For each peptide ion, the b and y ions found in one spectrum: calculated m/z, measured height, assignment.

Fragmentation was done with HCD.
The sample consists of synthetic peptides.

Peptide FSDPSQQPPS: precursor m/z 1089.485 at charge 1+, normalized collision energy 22
203.10 <2> <y2+>;
300.16 <19> <y3+>;
428.21 <6> <y4+>;
662.28 <4> <b6+>;
740.36 <10> <y7+>;
790.34 <100> <b7+>;
855.38 <2> <y8+>;
887.39 <7> <b8+>

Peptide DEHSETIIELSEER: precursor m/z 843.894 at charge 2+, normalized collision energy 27
175.12 <22> <y1+>;
304.16 <14> <y2+>;
382.14 <58> <b3+>;
433.20 <4> <y3+>;
469.17 <27> <b4+>;
520.24 <16> <y4+>;
598.21 <19> <b5+>;
633.32 <17> <y5+>;
699.26 <22> <b6+>;
721.86 <100> <y12++>;
762.36 <30> <y6+>;
812.34 <11> <b7+>;
875.45 <46> <y7+>;
925.43 <11> <b8+>;
988.53 <24> <y8+>;
1054.47 <10> <b9+>;
1089.58 <48> <y9+>;
1218.62 <27> <y10+>;
1305.65 <45> <y11+>

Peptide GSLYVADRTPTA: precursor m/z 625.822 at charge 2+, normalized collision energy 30
145.06 <1> <b2+>;
191.10 <3> <y2+>;
258.14 <19> <b3+>;
288.16 <20> <y3+>;
389.20 <4> <y4+>;
421.21 <17> <b4+>;
520.28 <4> <b5+>;
545.30 <11> <y5+>;
591.31 <1> <b6+>;
660.33 <25> <y6+>;
706.34 <2> <b7+>;
731.37 <100> <y7+>;
830.44 <74> <y8+>;
862.44 <6> <b8+>;
963.49 <12> <b9+>;
993.50 <30> <y9+>

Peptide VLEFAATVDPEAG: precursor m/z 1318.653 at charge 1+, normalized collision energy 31
213.16 <43> <b2+>;
276.12 <7> <y3+>;
342.20 <77> <b3+>;
373.17 <100> <y4+>;
488.20 <30> <y5+>;
489.27 <29> <b4+>;
560.31 <40> <b5+>;
587.27 <8> <y6+>;
631.34 <35> <b6+>;
732.39 <17> <b7+>;
831.46 <10> <b8+>

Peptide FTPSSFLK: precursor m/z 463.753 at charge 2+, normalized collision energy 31
147.11 <9> <y1+>;
249.12 <21> <b2+>;
260.20 <5> <y2+>;
339.69 <54> <y6++>;
407.27 <4> <y3+>;
494.30 <11> <y4+>;
581.33 <29> <y5+>;
678.38 <100> <y6+>;
779.43 <4> <y7+>

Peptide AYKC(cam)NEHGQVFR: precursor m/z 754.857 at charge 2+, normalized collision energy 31
175.12 <18> <y1+>;
235.11 <5> <b2+>;
322.19 <13> <y2+>;
363.20 <3> <b3+>;
421.26 <10> <y3+>;
452.19 <1> <b7++>;
523.23 <15> <b4+>;
549.31 <8> <y4+>;
573.76 <28> <y9++>;
606.34 <43> <y5+>;
637.28 <5> <b5+>;
637.81 <100> <y10++>;
719.34 <24> <y11++>;
743.39 <54> <y6+>;
766.32 <8> <b6+>;
872.44 <19> <y7+>;
903.38 <13> <b7+>;
960.40 <4> <b8+>;
986.48 <46> <y8+>;
1088.46 <6> <b9+>;
1146.51 <87> <y9+>;
1187.53 <5> <b10+>;
1274.61 <16> <y10+>;
1334.59 <5> <b11+>

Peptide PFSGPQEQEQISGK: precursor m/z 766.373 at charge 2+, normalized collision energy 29
147.11 <12> <y1+>;
204.13 <32> <y2+>;
245.13 <74> <b2+>;
291.17 <88> <y3+>;
332.16 <50> <b3+>;
389.18 <19> <b4+>;
404.25 <29> <y4+>;
486.23 <2> <b5+>;
532.31 <20> <y5+>;
572.29 <36> <y10++>;
600.80 <18> <y11++>;
614.29 <9> <b6+>;
644.31 <27> <y12++>;
661.35 <20> <y6+>;
717.85 <22> <y13++>;
743.34 <13> <b7+>;
789.41 <27> <y7+>;
871.39 <8> <b8+>;
918.45 <30> <y8+>;
1000.44 <12> <b9+>;
1046.51 <9> <y9+>;
1128.50 <16> <b10+>;
1143.56 <54> <y10+>;
1200.59 <54> <y11+>;
1241.58 <17> <b11+>;
1287.62 <100> <y12+>;
1328.61 <6> <b12+>;
1434.69 <14> <y13+>

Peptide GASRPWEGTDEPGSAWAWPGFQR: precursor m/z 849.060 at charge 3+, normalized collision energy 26
175.12 <4> <y1+>;
302.66 <11> <y5++>;
303.18 <3> <y2+>;
372.20 <3> <b4+>;
395.70 <4> <y6++>;
507.27 <3> <y4+>;
593.76 <6> <b11++>;
604.32 <100> <y5+>;
655.33 <2> <b6+>;
680.33 <20> <y12++>;
714.31 <7> <b14++>;
749.83 <13> <b15++>;
784.37 <5> <b7+>;
790.40 <44> <y6+>;
842.87 <13> <b16++>;
861.44 <48> <y7+>;
878.39 <27> <b17++>;
942.44 <3> <b9+>;
971.43 <11> <b18++>;
1047.52 <29> <y8+>;
1057.47 <11> <b10+>;
1118.55 <9> <y9+>;
1186.51 <36> <b11+>;
1262.61 <4> <y11+>;
1359.66 <8> <y12+>;
1427.62 <3> <b14+>;
1498.66 <14> <b15+>;
1755.77 <3> <b17+>

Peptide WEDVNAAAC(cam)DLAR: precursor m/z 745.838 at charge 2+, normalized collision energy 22
175.12 <11> <y1+>;
246.16 <11> <y2+>;
316.13 <68> <b2+>;
359.24 <8> <y3+>;
431.16 <45> <b3+>;
474.27 <10> <y4+>;
481.23 <1> <y9++>;
530.22 <39> <b4+>;
588.28 <4> <y11++>;
634.30 <35> <y5+>;
644.27 <17> <b5+>;
652.80 <4> <y12++>;
705.33 <73> <y6+>;
715.30 <28> <b6+>;
776.37 <100> <y7+>;
786.34 <15> <b7+>;
847.41 <46> <y8+>;
857.38 <7> <b8+>;
961.45 <86> <y9+>;
1017.41 <1> <b9+>;
1060.52 <17> <y10+>;
1132.44 <3> <b10+>;
1175.55 <58> <y11+>;
1245.52 <1> <b11+>;
1304.59 <7> <y12+>;
1316.56 <3> <b12+>

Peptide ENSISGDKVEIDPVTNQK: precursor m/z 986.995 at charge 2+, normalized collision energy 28
331.12 <5> <b3+>;
389.21 <13> <y3+>;
490.26 <21> <y4+>;
686.38 <100> <y6+>;
703.29 <5> <b7+>;
765.39 <7> <y14++>;
801.41 <17> <y7+>;
821.94 <6> <y15++>;
865.45 <13> <y16++>;
914.49 <7> <y8+>;
922.47 <4> <y17++>;
930.45 <15> <b9+>;
1043.54 <17> <y9+>;
1059.50 <5> <b10+>;
1142.61 <12> <y10+>;
1172.58 <7> <b11+>;
1270.70 <6> <y11+>;
1287.61 <59> <b12+>;
1442.75 <4> <y13+>;
1483.73 <6> <b14+>;
1529.78 <12> <y14+>

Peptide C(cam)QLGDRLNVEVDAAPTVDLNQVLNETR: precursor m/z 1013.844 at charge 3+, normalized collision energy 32
175.12 <15> <y1+>;
276.17 <20> <y2+>;
289.10 <33> <b2+>;
402.18 <8> <b3+>;
405.21 <12> <y3+>;
479.23 <16> <b8++>;
519.25 <27> <y4+>;
528.77 <18> <b9++>;
593.29 <32> <b10++>;
632.34 <31> <y5+>;
642.82 <12> <b11++>;
700.34 <49> <b12++>;
731.40 <21> <y6+>;
735.85 <11> <b13++>;
749.90 <28> <y13++>;
771.37 <7> <b14++>;
785.42 <5> <y14++>;
843.41 <8> <b7+>;
859.46 <17> <y7+>;
957.46 <14> <b8+>;
973.51 <44> <y8+>;
977.47 <4> <b18++>;
992.50 <4> <y18++>;
1056.53 <19> <b9+>;
1086.59 <30> <y9+>;
1185.57 <24> <b10+>;
1201.62 <44> <y10+>;
1284.64 <9> <b11+>;
1300.69 <20> <y11+>;
1319.68 <5> <y24++>;
1399.66 <23> <b12+>;
1401.73 <16> <y12+>;
1470.70 <16> <b13+>;
1498.79 <100> <y13+>;
1541.74 <52> <b14+>;
1569.82 <8> <y14+>;
1640.86 <4> <y15+>

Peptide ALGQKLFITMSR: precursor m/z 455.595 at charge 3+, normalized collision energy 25
175.12 <3> <y1+>;
185.13 <20> <b2+>;
242.15 <1> <b3+>;
247.62 <5> <y4++>;
262.15 <8> <y2+>;
304.17 <2> <y5++>;
370.21 <2> <b4+>;
379.73 <1> <b7++>;
393.19 <18> <y3+>;
486.80 <1> <b9++>;
494.24 <66> <y4+>;
498.29 <14> <y8++>;
562.32 <2> <y9++>;
590.83 <100> <y10++>;
607.32 <22> <y5+>;
611.39 <9> <b6+>;
647.37 <12> <y11++>;
754.39 <26> <y6+>;
758.46 <24> <b7+>;
867.48 <18> <y7+>;
871.54 <4> <b8+>;
995.57 <6> <y8+>